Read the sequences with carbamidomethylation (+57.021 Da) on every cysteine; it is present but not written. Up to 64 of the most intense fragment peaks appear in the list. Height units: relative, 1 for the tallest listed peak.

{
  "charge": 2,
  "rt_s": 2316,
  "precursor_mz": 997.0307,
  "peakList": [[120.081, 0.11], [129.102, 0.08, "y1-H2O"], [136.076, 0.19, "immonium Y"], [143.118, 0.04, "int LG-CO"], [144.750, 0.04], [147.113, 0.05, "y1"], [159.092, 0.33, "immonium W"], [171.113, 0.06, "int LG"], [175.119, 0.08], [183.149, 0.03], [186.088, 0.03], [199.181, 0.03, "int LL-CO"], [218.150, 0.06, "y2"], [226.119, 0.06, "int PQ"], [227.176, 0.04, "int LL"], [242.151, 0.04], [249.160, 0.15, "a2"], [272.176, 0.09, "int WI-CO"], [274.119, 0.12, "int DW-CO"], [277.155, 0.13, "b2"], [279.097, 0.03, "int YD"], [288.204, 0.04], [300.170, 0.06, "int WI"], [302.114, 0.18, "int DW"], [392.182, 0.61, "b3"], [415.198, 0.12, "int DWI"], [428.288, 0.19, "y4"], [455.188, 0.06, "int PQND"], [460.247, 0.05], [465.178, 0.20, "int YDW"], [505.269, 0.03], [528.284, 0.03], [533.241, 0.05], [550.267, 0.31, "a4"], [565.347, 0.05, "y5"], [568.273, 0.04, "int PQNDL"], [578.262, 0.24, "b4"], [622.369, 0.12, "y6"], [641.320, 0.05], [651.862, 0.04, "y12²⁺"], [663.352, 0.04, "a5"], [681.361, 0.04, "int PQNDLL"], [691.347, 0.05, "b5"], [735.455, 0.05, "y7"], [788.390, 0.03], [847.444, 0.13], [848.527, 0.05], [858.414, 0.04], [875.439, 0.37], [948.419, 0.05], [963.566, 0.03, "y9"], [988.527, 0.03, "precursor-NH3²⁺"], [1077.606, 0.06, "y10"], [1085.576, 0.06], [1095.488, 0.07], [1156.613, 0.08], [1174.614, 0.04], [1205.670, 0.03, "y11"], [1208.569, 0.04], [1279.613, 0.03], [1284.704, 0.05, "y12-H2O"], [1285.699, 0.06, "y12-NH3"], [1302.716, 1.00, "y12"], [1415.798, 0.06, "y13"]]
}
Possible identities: {"IYDWIPQNDLLGHPLAK": "99%"}
PTMs: none
Formula: C94H141N23O25
Calculated monoisotopic mass: 1992.0469 Da
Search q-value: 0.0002
Protein: glucuronosyltransferase (UGT2A1, A0A8V0XIM9)
Protein positions: 647-663
Precursor neutral mass: 1992.047 Da

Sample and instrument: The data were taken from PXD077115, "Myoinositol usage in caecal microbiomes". The sample was taken from Gallus gallus. Recorded for this sample: material: enrichment culture cell pellet from caecal digesta; treatment: 13C-labelled myo-inositol, 1 mM; dose: 1 mM; time: 8 hour incubation; medium: anaerobic minimal medium, 39 °C. The protein sample was treated with trypsin for digestion. The fragmentation method was HCD, and the measurements were made on Q Exactive HF.